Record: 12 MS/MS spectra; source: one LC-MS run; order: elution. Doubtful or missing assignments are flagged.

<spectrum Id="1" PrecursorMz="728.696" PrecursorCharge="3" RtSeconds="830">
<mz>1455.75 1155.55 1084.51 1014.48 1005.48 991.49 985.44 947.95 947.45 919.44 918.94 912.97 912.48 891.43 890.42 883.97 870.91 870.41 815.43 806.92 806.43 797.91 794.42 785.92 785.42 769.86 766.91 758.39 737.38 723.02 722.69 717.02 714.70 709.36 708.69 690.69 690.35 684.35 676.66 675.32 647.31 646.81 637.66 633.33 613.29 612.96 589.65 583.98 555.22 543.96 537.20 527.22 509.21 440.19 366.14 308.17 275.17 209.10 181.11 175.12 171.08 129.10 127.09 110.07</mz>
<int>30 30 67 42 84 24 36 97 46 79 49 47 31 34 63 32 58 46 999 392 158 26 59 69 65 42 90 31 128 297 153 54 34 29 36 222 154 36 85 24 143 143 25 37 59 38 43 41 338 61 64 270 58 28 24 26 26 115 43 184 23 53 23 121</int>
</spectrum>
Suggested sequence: DGTSGHPGPIGPP(+15.99)GPRGNRGER
Probability: 0.35
Neutral mass: 2183.066 Da
Explained peaks: 110.07 imm(H), 171.08 int(P(+15.99)G), 175.12 y1, 527.22 a6, 537.20 b6-H2O, 555.22 b6, 633.33 y12++, 637.66 y19+++, 690.35 y21+++, 690.69 y21+++ isotope, 722.69 precursor-H2O+++, 723.02 precursor-NH3+++, 758.39 y15-NH3++, 766.91 y15++, 806.43 y16-H2O++, 806.92 y16-NH3++, 815.43 y16++, 883.97 y17++, 891.43 a10, 919.44 b10, 1005.48 b21++

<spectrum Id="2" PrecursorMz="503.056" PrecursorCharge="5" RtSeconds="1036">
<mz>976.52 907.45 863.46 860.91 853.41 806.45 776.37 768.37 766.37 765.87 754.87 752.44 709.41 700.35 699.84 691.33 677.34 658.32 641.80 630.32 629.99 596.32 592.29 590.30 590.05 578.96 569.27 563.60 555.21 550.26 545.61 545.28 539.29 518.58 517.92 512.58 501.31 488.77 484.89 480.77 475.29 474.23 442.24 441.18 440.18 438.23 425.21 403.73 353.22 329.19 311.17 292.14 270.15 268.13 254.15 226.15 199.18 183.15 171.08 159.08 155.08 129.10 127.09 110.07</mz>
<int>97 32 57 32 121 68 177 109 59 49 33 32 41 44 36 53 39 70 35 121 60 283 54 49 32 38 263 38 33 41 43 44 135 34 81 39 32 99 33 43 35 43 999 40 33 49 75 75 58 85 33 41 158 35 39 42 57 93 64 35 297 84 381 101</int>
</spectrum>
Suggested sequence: GPVGPHGPPGKDGTSGHP(+15.99)GPIGPP(+15.99)GPR
Probability: 0.70
Neutral mass: 2510.244 Da
Explained peaks: 110.07 imm(H), 127.09 a2, 155.08 b2, 159.08 int(GT), 171.08 int(P(+15.99)G), 226.15 a3, 254.15 b3, 268.13 int(P(+15.99)GP), 270.15 y5++, 292.14 int(GPH), 311.17 b4, 329.19 y3, 403.73 y8++, 425.21 y4-NH3, 438.23 int(P(+15.99)GPIG), 442.24 y4, 488.77 y10++, 512.58 b17+++, 539.29 y5, 545.28 b6, 550.26 b18+++, 569.27 b19+++, 596.32 y6, 658.32 b22+++, 691.33 b16-NH3++, 699.84 b16++, 765.87 y16++, 766.37 y16++ isotope, 768.37 b17++, 806.45 y8, 853.41 b19++, 863.46 y9, 976.52 y10

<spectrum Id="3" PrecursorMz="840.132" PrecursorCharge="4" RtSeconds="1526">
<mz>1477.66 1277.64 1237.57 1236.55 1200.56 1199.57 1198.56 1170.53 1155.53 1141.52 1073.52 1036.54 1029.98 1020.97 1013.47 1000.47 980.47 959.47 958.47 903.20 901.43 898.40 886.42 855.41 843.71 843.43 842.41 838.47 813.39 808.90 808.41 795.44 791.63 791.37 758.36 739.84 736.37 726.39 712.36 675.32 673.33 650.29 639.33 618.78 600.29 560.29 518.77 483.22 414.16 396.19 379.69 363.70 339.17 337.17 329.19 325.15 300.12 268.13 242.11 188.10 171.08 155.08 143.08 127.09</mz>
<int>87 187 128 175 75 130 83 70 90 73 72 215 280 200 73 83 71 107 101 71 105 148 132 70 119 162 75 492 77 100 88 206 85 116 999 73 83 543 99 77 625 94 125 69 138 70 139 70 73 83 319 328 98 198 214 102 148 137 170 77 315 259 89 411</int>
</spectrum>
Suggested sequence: GFSGLDGAKGDAGP(+15.99)AGP(+15.99)KGEP(+15.99)GSP(+15.99)GENGAP(+15.99)GQMGPR
Probability: 0.35
Neutral mass: 3356.499 Da
Explained peaks: 242.11 int(AGP(+15.99)), 300.12 int(GEP(+15.99)), 329.19 y3, 379.69 y7++, 414.16 int(P(+15.99)GEN), 650.29 y13++, 758.36 y7, 843.71 b28+++, 886.42 y9, 901.43 b20++, 1000.47 y10, 1020.97 y21++, 1029.98 b23++, 1141.52 y24++, 1170.53 b26-H2O++, 1236.55 b27++

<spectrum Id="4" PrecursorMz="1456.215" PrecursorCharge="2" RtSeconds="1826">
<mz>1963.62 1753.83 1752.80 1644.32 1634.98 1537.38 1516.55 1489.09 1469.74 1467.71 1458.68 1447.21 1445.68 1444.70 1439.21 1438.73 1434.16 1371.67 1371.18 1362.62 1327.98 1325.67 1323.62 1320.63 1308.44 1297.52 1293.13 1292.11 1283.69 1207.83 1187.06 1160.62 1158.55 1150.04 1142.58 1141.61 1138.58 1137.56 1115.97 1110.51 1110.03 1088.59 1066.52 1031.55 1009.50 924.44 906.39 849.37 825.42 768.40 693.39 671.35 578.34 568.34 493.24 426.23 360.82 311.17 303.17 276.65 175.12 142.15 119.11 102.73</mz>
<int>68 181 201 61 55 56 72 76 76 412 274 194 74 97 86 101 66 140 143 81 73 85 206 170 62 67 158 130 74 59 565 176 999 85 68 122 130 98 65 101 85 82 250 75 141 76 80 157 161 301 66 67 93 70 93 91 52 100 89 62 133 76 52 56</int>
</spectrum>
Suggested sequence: GLTGPIGPP(+15.99)GPAGAP(+15.99)GDKGEAGP(+15.99)SGPP(+15.99)GPTGAR
Probability: 0.40
Competing matches: GLTGPIGPP(+15.99)GP(+15.99)AGAP(+15.99)GDKGEAGPSGPP(+15.99)GPTGAR [0.25]
Neutral mass: 2910.415 Da
Explained peaks, taking the likeliest candidate: 175.12 y1, 303.17 y3, 311.17 b4-H2O, 426.23 b5, 493.24 int(PP(+15.99)GPAG), 578.34 b7-H2O, 671.35 y7, 693.39 b8, 768.40 y8, 825.42 y9, 1031.55 b12, 1110.03 y25++, 1141.61 b14-H2O, 1150.04 y26-NH3++, 1158.55 y26++, 1187.06 y27++, 1292.11 y29++, 1320.63 y30++, 1362.62 y31-NH3++, 1371.18 y31++, 1444.70 b17, 1447.21 precursor-H2O++, 1467.71 y16, 1752.80 y19

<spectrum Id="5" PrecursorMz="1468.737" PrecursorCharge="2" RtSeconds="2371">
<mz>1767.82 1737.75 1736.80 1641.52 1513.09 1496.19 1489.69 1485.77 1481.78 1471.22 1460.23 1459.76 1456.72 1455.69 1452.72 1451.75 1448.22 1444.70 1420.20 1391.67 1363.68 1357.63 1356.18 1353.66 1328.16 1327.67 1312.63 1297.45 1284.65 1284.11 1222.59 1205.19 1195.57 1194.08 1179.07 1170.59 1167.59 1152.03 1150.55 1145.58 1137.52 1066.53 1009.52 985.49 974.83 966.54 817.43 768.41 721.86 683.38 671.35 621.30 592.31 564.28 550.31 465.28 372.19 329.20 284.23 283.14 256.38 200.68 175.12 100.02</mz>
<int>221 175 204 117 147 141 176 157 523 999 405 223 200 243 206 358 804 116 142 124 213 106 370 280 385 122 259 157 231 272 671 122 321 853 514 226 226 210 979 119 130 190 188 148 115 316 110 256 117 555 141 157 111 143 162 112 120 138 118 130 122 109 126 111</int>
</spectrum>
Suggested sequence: GPAGPIGPP(+15.99)GPAGQP(+15.99)GDKGEGGSP(+15.99)GLP(+15.99)GIAGPR
Probability: 0.35
Neutral mass: 2935.459 Da
Explained peaks: 175.12 y1, 283.14 b4, 329.20 y3, 372.19 int(KGEG), 683.38 y7, 817.43 b10, 966.54 y10, 1170.59 b14, 1194.08 y26++, 1222.59 y27++, 1327.67 y29++, 1353.66 y15, 1356.18 y30++, 1455.69 b17, 1460.23 precursor-NH3++, 1481.78 y16

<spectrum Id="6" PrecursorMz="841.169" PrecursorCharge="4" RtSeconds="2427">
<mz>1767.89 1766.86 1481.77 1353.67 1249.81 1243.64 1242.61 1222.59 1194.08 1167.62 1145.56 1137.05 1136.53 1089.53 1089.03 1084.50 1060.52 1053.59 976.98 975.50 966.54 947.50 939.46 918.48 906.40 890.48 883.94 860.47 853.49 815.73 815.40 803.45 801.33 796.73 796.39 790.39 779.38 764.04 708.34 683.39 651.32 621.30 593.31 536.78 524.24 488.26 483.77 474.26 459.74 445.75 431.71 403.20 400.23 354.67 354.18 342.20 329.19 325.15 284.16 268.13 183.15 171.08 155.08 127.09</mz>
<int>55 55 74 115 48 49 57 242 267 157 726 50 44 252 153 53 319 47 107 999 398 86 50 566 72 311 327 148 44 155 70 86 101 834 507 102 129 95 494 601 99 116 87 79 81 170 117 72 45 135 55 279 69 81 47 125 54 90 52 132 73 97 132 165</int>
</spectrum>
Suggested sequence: DGPRGPAGPIGPP(+15.99)GPAGQP(+15.99)GDKGEGGSP(+15.99)GLP(+15.99)GIAGPR
Probability: 0.75
Neutral mass: 3360.647 Da
Explained peaks: 127.09 int(GP-CO), 155.08 int(GP), 171.08 int(P(+15.99)G), 268.13 int(GPP(+15.99)), 284.16 int(P(+15.99)GL), 325.15 int(GPP(+15.99)G), 329.19 y3, 342.20 y7++, 354.18 int(PAGQ), 354.67 b8++, 400.23 y4, 403.20 b9++, 459.74 b10++, 483.77 y10++, 488.26 b11++, 524.24 int(P(+15.99)GPAGQ), 536.78 b12++, 651.32 b7, 683.39 y7, 708.34 b8, 764.04 y25+++, 790.39 y17-NH3++, 796.39 y26+++, 796.73 y26+++ isotope, 815.40 y27+++, 815.73 y27+++ isotope, 853.49 y9, 883.94 y19++, 890.48 a10, 918.48 b10, 939.46 y20-NH3++, 947.50 a11, 966.54 y10, 975.50 b11, 1060.52 y23++, 1089.03 y24++, 1089.53 y24++ isotope, 1137.05 y25-NH3++, 1145.56 y25++, 1167.62 y13, 1194.08 y26++, 1222.59 y27++, 1242.61 b14, 1353.67 y15, 1481.77 y16, 1766.86 y19

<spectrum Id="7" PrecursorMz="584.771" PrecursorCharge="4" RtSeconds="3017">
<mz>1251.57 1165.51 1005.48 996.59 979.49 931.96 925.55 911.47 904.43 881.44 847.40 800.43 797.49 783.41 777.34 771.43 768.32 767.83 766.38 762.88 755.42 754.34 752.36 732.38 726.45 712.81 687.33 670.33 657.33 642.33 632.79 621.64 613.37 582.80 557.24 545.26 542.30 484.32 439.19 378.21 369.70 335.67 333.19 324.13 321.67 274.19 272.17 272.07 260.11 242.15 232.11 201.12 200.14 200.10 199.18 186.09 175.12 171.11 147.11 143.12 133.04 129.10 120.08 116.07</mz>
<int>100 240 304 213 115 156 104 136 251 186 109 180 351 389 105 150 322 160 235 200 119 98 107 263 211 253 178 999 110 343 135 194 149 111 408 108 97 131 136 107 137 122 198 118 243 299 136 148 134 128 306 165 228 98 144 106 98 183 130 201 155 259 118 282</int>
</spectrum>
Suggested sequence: DNRGNLLQC(+57.02)VC(+57.02)TGN(+0.98)GRGEWK selected as M+1
Probability: 0.90
Neutral mass: 2335.055 Da (M+1 peak)
Explained peaks: 129.10 y1-H2O, 133.04 imm(C(cam)), 147.11 y1, 333.19 y2, 335.67 b6++, 557.24 b5, 632.79 y11++, 642.33 a6, 670.33 b6, 712.81 y12++, 732.38 y6, 767.83 y13-H2O++, 768.32 y13-NH3++, 783.41 b7, 847.40 y7, 904.43 y8, 911.47 b8, 1005.48 y9, 1165.51 y10

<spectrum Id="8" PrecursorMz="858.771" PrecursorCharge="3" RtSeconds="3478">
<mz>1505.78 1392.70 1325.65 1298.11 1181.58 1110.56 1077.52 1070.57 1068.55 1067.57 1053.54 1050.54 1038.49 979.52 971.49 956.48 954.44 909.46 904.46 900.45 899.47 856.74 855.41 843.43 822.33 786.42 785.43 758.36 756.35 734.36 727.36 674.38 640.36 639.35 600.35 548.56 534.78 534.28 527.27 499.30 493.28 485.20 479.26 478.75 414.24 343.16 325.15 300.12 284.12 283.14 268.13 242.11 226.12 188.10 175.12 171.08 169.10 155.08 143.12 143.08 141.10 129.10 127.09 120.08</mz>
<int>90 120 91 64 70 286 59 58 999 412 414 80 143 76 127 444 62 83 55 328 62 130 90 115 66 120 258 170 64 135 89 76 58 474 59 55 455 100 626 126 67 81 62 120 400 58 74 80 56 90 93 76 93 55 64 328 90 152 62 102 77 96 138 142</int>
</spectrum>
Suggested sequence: TKTETITGFQVDAIPAN(+0.98)GQTPVQR selected as M+1
Probability: 0.50
Neutral mass: 2573.291 Da (M+1 peak)
Explained peaks: 120.08 imm(F), 175.12 y1, 284.12 int(PAN(+0.98)), 343.16 int(QVD), 499.30 y4, 534.78 y10++, 600.35 y5, 674.38 b6, 785.43 y7, 900.45 y8, 971.49 y9, 979.52 b9, 1050.54 y10-H2O, 1068.55 y10, 1077.52 b21-H2O++, 1392.70 b13, 1505.78 b14

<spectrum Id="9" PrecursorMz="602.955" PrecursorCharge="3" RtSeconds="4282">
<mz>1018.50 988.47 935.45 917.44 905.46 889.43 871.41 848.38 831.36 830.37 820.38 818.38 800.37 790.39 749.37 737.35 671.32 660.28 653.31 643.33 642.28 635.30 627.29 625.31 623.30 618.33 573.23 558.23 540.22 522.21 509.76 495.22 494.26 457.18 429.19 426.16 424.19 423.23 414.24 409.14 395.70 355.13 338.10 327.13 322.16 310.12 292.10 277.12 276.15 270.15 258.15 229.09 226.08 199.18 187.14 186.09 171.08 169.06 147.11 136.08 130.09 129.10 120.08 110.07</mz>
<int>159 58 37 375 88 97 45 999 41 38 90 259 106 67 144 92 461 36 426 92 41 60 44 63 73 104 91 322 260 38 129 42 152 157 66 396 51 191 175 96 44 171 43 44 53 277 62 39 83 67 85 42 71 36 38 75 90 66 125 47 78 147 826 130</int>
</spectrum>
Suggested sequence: no reliable match
Neutral mass: 1805.843 Da

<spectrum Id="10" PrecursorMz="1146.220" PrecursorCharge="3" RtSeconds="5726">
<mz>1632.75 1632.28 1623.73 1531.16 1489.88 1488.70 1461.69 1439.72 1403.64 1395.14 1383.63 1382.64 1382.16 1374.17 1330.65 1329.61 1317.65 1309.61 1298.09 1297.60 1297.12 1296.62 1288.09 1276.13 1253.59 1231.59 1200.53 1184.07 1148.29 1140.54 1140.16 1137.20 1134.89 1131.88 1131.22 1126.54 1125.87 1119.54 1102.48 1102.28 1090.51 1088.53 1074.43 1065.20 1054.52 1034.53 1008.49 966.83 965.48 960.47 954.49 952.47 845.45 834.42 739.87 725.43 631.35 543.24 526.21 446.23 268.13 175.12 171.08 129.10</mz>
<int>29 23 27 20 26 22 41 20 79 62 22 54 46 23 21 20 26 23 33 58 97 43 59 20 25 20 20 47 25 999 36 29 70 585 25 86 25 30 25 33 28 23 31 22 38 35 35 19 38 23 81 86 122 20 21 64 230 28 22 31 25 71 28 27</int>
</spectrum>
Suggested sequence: (+43.01)-LQEEMLQREEAESTLQSFRQDVDNASLAR
Probability: 0.35
Neutral mass: 3435.638 Da
Explained peaks: 129.10 a1, 175.12 y1, 268.13 b2-NH3, 526.21 b4-NH3, 543.24 b4, 631.35 y6, 739.87 y13++, 845.45 y8, 954.49 y17++, 960.47 y9, 1008.49 y26+++, 1054.52 y19++, 1088.53 y10, 1140.54 precursor-NH3+++, 1288.09 b21-NH3++, 1296.62 b21++, 1297.12 b21++ isotope, 1329.61 b10, 1382.16 y24++, 1382.64 b11-H2O, 1383.63 b11-NH3, 1395.14 b23-NH3++, 1403.64 b23++, 1461.69 y13-NH3, 1632.28 y28-NH3++

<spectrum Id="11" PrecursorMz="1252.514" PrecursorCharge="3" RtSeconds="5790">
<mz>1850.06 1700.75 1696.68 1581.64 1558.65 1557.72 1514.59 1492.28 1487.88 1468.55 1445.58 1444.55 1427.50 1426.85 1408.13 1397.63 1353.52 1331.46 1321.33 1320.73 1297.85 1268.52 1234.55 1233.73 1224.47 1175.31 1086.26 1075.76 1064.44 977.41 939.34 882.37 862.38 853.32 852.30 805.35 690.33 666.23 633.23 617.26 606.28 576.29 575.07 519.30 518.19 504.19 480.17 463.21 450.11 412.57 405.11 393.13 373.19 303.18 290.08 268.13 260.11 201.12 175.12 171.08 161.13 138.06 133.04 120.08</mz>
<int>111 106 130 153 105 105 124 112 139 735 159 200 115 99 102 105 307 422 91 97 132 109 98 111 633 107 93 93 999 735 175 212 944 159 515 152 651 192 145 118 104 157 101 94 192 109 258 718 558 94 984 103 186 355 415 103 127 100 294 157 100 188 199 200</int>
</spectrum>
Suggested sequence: C(+57.02)EC(+57.02)PTGFSYNDLLLVC(+57.02)EDIDEC(+57.02)SN(+0.98)GDNLC(+57.02)QR selected as M+1
Probability: 0.90
Neutral mass: 3754.520 Da (M+1 peak)
Explained peaks: 120.08 imm(F), 133.04 a1, 175.12 y1, 260.11 int(VC(+57.02)), 290.08 b2, 303.18 y2, 373.19 int(LVC(+57.02)), 405.11 int(C(+57.02)ED), 450.11 b3, 463.21 y3, 480.17 int(SYND), 518.19 int(C(+57.02)EDI), 576.29 y4, 690.33 y5, 805.35 y6, 852.30 b7, 862.38 y7, 939.34 b8, 977.41 y8, 1064.44 y9, 1224.47 y10, 1331.46 b11, 1353.52 y11, 1444.55 b12, 1468.55 y12, 1581.64 y13

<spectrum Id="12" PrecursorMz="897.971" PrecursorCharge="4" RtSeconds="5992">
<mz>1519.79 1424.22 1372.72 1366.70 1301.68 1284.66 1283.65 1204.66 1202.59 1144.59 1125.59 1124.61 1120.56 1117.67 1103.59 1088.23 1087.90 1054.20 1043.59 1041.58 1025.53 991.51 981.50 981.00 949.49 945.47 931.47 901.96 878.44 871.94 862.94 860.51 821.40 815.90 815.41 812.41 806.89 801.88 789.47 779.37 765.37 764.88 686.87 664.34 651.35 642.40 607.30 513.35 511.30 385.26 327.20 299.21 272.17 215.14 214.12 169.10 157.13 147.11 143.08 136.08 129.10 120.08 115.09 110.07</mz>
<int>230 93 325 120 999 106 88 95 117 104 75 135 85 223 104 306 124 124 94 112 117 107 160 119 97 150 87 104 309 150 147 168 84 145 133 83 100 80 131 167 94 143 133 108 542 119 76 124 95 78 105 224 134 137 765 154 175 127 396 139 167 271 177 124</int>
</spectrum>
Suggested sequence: AAAITSDLLESLGRDGHFTLFAPTNEAFEKLPR selected as M+1
Probability: 0.99
Neutral mass: 3587.855 Da (M+1 peak)
Explained peaks: 110.07 imm(H), 115.09 a2, 120.08 imm(F), 143.08 b2, 169.10 int(AP), 214.12 b3, 215.14 int(IT), 272.17 y2, 299.21 a4, 327.20 b4, 385.26 y3, 513.35 y4, 642.40 y5, 651.35 y11++, 686.87 y12++, 789.47 y6, 860.51 y7, 1054.20 y28+++, 1087.90 y29+++, 1088.23 y29+++ isotope, 1103.59 y9, 1125.59 y30+++, 1284.66 y11-NH3, 1301.68 y11, 1366.70 y24++, 1372.72 y12, 1519.79 y13

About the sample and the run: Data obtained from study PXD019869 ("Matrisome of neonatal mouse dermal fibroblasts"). The sample was obtained from Mus musculus. The study compares the protein composition of extracellular matrices deposited in vitro by neonatal mouse dermal fibroblasts from wild-type, Spag17 heterozygous and Spag17 knockout mice. Cell-derived matrices were decellularized and analysed by label-free LC-MS/MS proteomics. Recorded for this sample: material: extracellular matrix deposited by neonatal dermal fibroblasts; genotype: wild type; extract: decellularized matrix, urea solubilized, deglycosylated, Lys-C/trypsin digest. The proteins were cleaved with trypsin. Mass spectrometer used: LTQ Orbitrap Velos.